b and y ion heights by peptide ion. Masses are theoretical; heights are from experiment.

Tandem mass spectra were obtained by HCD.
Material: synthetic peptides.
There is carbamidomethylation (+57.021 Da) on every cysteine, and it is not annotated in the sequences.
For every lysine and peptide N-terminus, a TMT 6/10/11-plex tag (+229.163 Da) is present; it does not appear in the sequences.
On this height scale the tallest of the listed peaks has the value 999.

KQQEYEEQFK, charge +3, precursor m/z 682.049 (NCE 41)
<peaks>
m/z: 294.218 Int.: 160 = b1++
m/z: 358.247 Int.: 240 = b2++
m/z: 376.276 Int.: 679 = y1
m/z: 422.276 Int.: 490 = b3++
m/z: 486.798 Int.: 999 = b4++
m/z: 523.344 Int.: 649 = y2
m/z: 568.329 Int.: 380 = b5++
m/z: 587.428 Int.: 250 = b1
m/z: 632.851 Int.: 509 = b6++
m/z: 651.403 Int.: 340 = y3
m/z: 697.372 Int.: 350 = b7++
m/z: 715.487 Int.: 120 = b2
m/z: 761.401 Int.: 180 = b8++
m/z: 780.445 Int.: 320 = y4
m/z: 834.935 Int.: 20 = b9++
m/z: 843.545 Int.: 120 = b3
m/z: 909.488 Int.: 220 = y5
m/z: 972.588 Int.: 210 = b4
m/z: 1072.551 Int.: 170 = y6
m/z: 1135.651 Int.: 90 = b5
m/z: 1201.594 Int.: 80 = y7
m/z: 1264.694 Int.: 100 = b6
m/z: 1329.652 Int.: 50 = y8
m/z: 1393.736 Int.: 80 = b7
m/z: 1457.711 Int.: 50 = y9
m/z: 1521.795 Int.: 30 = b8
</peaks>

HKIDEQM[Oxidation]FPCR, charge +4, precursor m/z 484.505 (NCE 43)
<peaks>
m/z: 175.119 Int.: 280 = y1
m/z: 184.118 Int.: 100 = b1++
m/z: 216.605 Int.: 70 = y3++
m/z: 242.167 Int.: 10 = b2+++
m/z: 318.204 Int.: 230 = b4+++
m/z: 335.150 Int.: 130 = y2
m/z: 361.218 Int.: 80 = b5+++
m/z: 362.747 Int.: 519 = b2++
m/z: 367.229 Int.: 120 = b1
m/z: 403.905 Int.: 30 = b6+++
m/z: 419.289 Int.: 220 = b3++
m/z: 432.202 Int.: 839 = y3
m/z: 476.803 Int.: 999 = b4++
m/z: 541.324 Int.: 410 = b5++
m/z: 579.271 Int.: 230 = y4
m/z: 605.353 Int.: 290 = b6++
m/z: 726.306 Int.: 30 = y5
</peaks>

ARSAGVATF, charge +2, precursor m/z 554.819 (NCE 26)
<peaks>
m/z: 166.086 Int.: 150 = y1
m/z: 267.134 Int.: 310 = y2
m/z: 308.192 Int.: 10 = b4++
m/z: 336.703 Int.: 30 = b5++
m/z: 338.171 Int.: 40 = y3
m/z: 386.237 Int.: 100 = b6++
m/z: 421.756 Int.: 300 = b7++
m/z: 472.280 Int.: 999 = b8++
m/z: 672.399 Int.: 30 = b5
m/z: 771.467 Int.: 140 = b6
m/z: 842.505 Int.: 320 = b7
m/z: 943.552 Int.: 100 = b8
</peaks>

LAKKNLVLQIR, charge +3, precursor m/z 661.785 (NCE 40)
<peaks>
m/z: 175.119 Int.: 999 = y1
m/z: 288.203 Int.: 240 = y2
m/z: 343.254 Int.: 170 = b1
m/z: 414.291 Int.: 80 = b2
m/z: 416.262 Int.: 70 = y3
m/z: 529.346 Int.: 90 = y4
m/z: 564.907 Int.: 20 = b4++
m/z: 606.903 Int.: 20 = y8++
m/z: 621.929 Int.: 110 = b5++
m/z: 628.414 Int.: 70 = y5
m/z: 678.471 Int.: 120 = b6++
m/z: 728.005 Int.: 180 = b7++
m/z: 741.498 Int.: 60 = y6
m/z: 771.549 Int.: 70 = b3
m/z: 784.547 Int.: 120 = b8++
m/z: 785.532 Int.: 60 = y9++
m/z: 821.051 Int.: 90 = y10++
m/z: 848.576 Int.: 110 = b9++
m/z: 855.541 Int.: 70 = y7
m/z: 1212.799 Int.: 20 = y8
</peaks>

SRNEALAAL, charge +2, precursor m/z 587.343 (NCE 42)
<peaks>
m/z: 132.102 Int.: 340 = y1
m/z: 203.139 Int.: 280 = y2
m/z: 274.176 Int.: 20 = y3
m/z: 317.202 Int.: 20 = b1
m/z: 358.698 Int.: 879 = b4++
m/z: 394.217 Int.: 849 = b5++
m/z: 450.759 Int.: 999 = b6++
m/z: 473.303 Int.: 40 = b2
m/z: 486.277 Int.: 789 = b7++
m/z: 521.796 Int.: 170 = b8++
m/z: 587.340 Int.: 410 = y6
m/z: 716.389 Int.: 170 = b4
m/z: 787.426 Int.: 230 = b5
m/z: 857.484 Int.: 20 = y8
m/z: 900.510 Int.: 170 = b6
m/z: 971.547 Int.: 100 = b7
m/z: 1042.584 Int.: 20 = b8
</peaks>

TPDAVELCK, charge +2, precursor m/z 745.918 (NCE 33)
<peaks>
m/z: 331.218 Int.: 859 = b1
m/z: 376.276 Int.: 190 = y1
m/z: 536.306 Int.: 260 = y2
m/z: 543.298 Int.: 490 = b3
m/z: 580.813 Int.: 80 = y8++
m/z: 614.335 Int.: 140 = b4
m/z: 649.390 Int.: 270 = y3
m/z: 713.403 Int.: 150 = b5
m/z: 778.433 Int.: 300 = y4
m/z: 842.446 Int.: 170 = b6
m/z: 877.501 Int.: 130 = y5
m/z: 948.539 Int.: 500 = y6
m/z: 955.530 Int.: 100 = b7
m/z: 1063.566 Int.: 50 = y7
m/z: 1115.560 Int.: 60 = b8
m/z: 1160.618 Int.: 999 = y8
</peaks>

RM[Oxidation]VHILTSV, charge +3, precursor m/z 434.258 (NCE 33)
<peaks>
m/z: 118.086 Int.: 250 = y1
m/z: 205.118 Int.: 310 = y2
m/z: 267.157 Int.: 10 = b2++
m/z: 306.166 Int.: 20 = y3
m/z: 385.221 Int.: 999 = b4++
m/z: 419.250 Int.: 20 = y4
m/z: 441.763 Int.: 769 = b5++
m/z: 498.305 Int.: 410 = b6++
m/z: 548.829 Int.: 120 = b7++
m/z: 592.345 Int.: 50 = b8++
m/z: 769.434 Int.: 60 = b4
</peaks>

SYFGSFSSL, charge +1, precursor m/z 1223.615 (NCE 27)
<peaks>
m/z: 219.134 Int.: 10 = y2
m/z: 306.166 Int.: 20 = y3
m/z: 317.202 Int.: 370 = b1
m/z: 453.234 Int.: 20 = y4
m/z: 480.266 Int.: 809 = b2
m/z: 597.288 Int.: 20 = y6
m/z: 627.334 Int.: 999 = b3
m/z: 684.355 Int.: 509 = b4
m/z: 744.356 Int.: 90 = y7
m/z: 771.387 Int.: 869 = b5
m/z: 907.420 Int.: 120 = y8
m/z: 918.456 Int.: 949 = b6
m/z: 1005.488 Int.: 809 = b7
m/z: 1092.520 Int.: 559 = b8
</peaks>

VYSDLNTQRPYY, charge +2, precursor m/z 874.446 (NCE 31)
<peaks>
m/z: 329.239 Int.: 639 = b1
m/z: 345.145 Int.: 90 = y2
m/z: 442.197 Int.: 280 = y3
m/z: 492.302 Int.: 250 = b2
m/z: 579.334 Int.: 110 = b3
m/z: 598.298 Int.: 80 = y4
m/z: 653.851 Int.: 869 = b9++
m/z: 694.361 Int.: 999 = b4
m/z: 702.378 Int.: 20 = b10++
m/z: 726.357 Int.: 90 = y5
m/z: 783.909 Int.: 190 = b11++
m/z: 807.445 Int.: 270 = b5
m/z: 827.405 Int.: 80 = y6
m/z: 921.488 Int.: 280 = b6
m/z: 941.448 Int.: 120 = y7
m/z: 1022.536 Int.: 130 = b7
m/z: 1054.532 Int.: 819 = y8
m/z: 1150.594 Int.: 130 = b8
m/z: 1169.559 Int.: 110 = y9
m/z: 1256.591 Int.: 300 = y10
m/z: 1306.695 Int.: 20 = b9
m/z: 1419.654 Int.: 629 = y11
</peaks>

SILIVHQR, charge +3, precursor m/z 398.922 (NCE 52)
<peaks>
m/z: 175.119 Int.: 270 = y1
m/z: 220.622 Int.: 40 = y3++
m/z: 303.178 Int.: 110 = y2
m/z: 317.202 Int.: 999 = b1
m/z: 430.286 Int.: 410 = b2
m/z: 440.236 Int.: 70 = y3
m/z: 539.305 Int.: 40 = y4
m/z: 543.370 Int.: 90 = b3
</peaks>

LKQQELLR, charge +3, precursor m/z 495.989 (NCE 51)
<peaks>
m/z: 175.119 Int.: 999 = y1
m/z: 288.203 Int.: 100 = y2
m/z: 343.254 Int.: 310 = b1
m/z: 350.760 Int.: 260 = b2++
m/z: 401.287 Int.: 230 = y3
m/z: 414.789 Int.: 260 = b3++
m/z: 478.818 Int.: 160 = b4++
m/z: 530.330 Int.: 60 = y4
m/z: 543.340 Int.: 40 = b5++
m/z: 658.388 Int.: 40 = y5
m/z: 700.512 Int.: 20 = b2
m/z: 786.447 Int.: 40 = y6
</peaks>